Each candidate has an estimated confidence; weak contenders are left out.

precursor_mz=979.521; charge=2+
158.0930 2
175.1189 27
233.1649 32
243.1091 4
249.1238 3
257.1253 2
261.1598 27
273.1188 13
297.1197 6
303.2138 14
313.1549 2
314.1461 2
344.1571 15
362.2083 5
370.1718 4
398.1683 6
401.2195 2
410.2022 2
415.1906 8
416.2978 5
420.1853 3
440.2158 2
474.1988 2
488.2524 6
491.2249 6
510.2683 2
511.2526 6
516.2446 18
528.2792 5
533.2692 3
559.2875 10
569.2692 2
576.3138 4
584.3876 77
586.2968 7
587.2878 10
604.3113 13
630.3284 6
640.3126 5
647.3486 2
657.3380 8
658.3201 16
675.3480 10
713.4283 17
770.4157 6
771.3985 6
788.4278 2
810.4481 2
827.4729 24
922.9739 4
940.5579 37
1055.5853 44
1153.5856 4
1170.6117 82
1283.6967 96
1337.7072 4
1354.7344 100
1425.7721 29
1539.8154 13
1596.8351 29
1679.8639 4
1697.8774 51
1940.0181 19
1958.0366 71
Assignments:
y1 +R	175.1189
y2 +K	303.2138
y3 +L	416.2978
y5 +PA	584.3876
y6 +E	713.4283
y7 +N	827.4729
y8 +L	940.5579
y9 +D	1055.5853
y10 +D	1170.6117
y11 +L	1283.6967
y12 +A	1354.7344
y13 +A	1425.7721
y14 +N	1539.8154
y14^2	770.4157
y15 +G	1596.8351
y16 +T	1697.8774
y17^2 +F	922.9739
b2 +LF	261.1598
b3 +T	362.2083
b5 +GN	533.2692
b6 +A	604.3113
b7 +A	675.3480
b8 +L	788.4278
y1-17	158.0930
y7-17	810.4481
y10-17	1153.5856
y12-17	1337.7072
y16-18	1679.8639
b4-18	401.2195
b5-17	516.2446
b6-18	586.2968
b6-17	587.2878
b7-18	657.3380
b7-17	658.3201
b8-17	771.3985
a2	233.1649
a6	576.3138
a7	647.3486
parent	1958.0366
GNA internal	243.1091
FT internal	249.1238
NAA internal	257.1253
TGN internal	273.1188
GNAA internal	314.1461
TGNA internal	344.1571
FTGN internal	420.1853
ID: LFTGNAALDDLNEPALKR
Posterior probability: 0.99
Chemical formula: C86H140N24O28 | Calculated monoisotopic mass: 1957.0269 Da | Bond coverage: 16 of 17 | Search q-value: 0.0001 | Source protein: Uncharacterized protein (NVIE_005330, A0A060HDC1) | Residues: 143-160

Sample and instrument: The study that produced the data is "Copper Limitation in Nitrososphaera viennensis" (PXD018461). Species of origin: Nitrososphaera viennensis EN76. Recorded for this sample: strain: EN76; material: cells; treatment: copper limitation (TETA chelator); time: 13 days; extract: TRIzol protein extract. Proteins were cut into peptides with trypsin. Data acquired on Q Exactive Plus. The peak lists were processed by MaxQuant, which moves fragments of known charge to their 1+ m/z.